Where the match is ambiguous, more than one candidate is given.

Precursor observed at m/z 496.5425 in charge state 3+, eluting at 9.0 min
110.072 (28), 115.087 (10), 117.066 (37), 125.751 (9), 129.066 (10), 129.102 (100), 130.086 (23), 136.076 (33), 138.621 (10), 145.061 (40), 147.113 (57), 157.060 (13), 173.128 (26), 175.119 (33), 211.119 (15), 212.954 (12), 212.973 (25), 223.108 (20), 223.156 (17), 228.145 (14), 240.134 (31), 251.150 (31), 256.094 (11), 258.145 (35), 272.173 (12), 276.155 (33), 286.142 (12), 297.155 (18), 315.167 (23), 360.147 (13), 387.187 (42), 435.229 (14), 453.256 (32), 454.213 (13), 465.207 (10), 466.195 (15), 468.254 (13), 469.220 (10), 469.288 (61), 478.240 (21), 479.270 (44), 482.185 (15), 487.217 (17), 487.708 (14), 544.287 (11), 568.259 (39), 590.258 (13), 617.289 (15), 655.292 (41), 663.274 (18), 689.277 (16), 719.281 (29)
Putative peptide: GSEKSDDNSYEEK
Match confidence: confident
Modifications: none; Precursor error: -0.2 ppm; Intensity explained: 44%; Backbone bonds with an ion: 6 of 12; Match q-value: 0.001; Protein's organism: Bos taurus; Measured neutral mass: 1486.606 Da; Order taken from the database: G1-S2, E3-D7, Y10-E11
Marked peaks: y1 at 147.11; y2 at 276.16; y4 at 568.26; y5 at 655.29; b2 at 145.06; b7 at 719.28; b7²⁺ at 360.15; y1-H2O at 129.10; y1-NH3 at 130.09; y2-H2O at 258.15; y3-H2O at 387.19; y11-H2O²⁺ at 663.27; b3-H2O at 256.09; a2 at 117.07; imm(Y) at 136.08

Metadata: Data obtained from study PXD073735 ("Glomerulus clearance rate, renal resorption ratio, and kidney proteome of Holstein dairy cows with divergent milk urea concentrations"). Sample origin: Bos taurus. Sample conditions: strain: German Holstein; material: kidney cortex and medulla; medium: total mixed ration, 15% crude protein. The protease used was trypsin. Recorded on Q Exactive HF.